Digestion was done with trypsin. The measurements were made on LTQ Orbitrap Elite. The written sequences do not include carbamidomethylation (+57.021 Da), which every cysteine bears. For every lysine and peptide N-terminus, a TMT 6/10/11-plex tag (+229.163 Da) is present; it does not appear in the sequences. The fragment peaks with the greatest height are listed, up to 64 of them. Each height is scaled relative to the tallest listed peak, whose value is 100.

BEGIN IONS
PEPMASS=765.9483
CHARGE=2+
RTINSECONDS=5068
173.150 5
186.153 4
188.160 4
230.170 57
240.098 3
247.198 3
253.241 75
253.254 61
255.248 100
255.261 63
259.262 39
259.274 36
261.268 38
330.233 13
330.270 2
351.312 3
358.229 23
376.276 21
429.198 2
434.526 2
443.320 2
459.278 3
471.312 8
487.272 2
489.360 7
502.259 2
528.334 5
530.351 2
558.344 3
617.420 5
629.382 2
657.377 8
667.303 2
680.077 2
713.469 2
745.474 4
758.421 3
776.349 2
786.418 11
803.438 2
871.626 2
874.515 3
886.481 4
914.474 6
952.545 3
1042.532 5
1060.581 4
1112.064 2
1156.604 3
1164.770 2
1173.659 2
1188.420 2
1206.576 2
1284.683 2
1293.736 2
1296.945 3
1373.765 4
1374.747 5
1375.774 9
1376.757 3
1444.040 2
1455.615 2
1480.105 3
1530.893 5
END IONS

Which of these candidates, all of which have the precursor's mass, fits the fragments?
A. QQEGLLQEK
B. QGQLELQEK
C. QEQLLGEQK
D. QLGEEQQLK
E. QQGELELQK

QLGEEQQLK, labeled D.

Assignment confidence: 0.99
What each peak is:
whole tag: 230.170
a1: 330.233
b1: 358.229
y1: 376.276
a2: 443.320
b2: 471.312
y2: 489.360
b3: 528.334
y3: 617.420
a4: 629.382
b4: 657.377
y4: 745.474
a5: 758.421
b5: 786.418
y5: 874.515
a6: 886.481
b6: 914.474
b7: 1042.532
y7: 1060.581
y8: 1173.659
precursor: 1530.893